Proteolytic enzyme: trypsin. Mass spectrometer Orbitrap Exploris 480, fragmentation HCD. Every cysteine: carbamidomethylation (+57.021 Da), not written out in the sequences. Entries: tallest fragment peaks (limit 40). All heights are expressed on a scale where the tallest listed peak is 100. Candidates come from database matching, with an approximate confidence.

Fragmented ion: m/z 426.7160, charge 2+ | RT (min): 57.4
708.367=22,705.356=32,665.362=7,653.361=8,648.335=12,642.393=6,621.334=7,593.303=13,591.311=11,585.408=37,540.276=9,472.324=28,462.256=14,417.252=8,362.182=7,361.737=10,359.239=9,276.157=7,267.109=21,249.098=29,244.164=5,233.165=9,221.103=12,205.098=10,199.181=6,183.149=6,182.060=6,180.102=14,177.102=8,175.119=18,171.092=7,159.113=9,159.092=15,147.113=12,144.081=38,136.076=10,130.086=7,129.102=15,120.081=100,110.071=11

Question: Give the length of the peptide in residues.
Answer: A total of 7 residues.

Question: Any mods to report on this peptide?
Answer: No modifications to list.

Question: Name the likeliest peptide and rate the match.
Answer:
* FGWSVEK - near certain

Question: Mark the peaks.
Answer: 120.08 -> F immonium, 129.10 -> y1-18, 130.09 -> y1-17, 147.11 -> y1, 159.09 -> W immonium, 177.10 -> a2, 205.10 -> b2, 276.16 -> y2, 462.26 -> y4, 648.34 -> y5, 705.36 -> y6

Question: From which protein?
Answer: Flavoredoxin (BT_0740, Q8A9S5, Bacteroides thetaiotaomicron), residues 171 to 177; the same sequence is also encoded elsewhere (other genes: 8).

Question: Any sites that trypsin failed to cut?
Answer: No.

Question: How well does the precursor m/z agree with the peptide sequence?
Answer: Expected m/z 426.7162; deviation -0.4 ppm.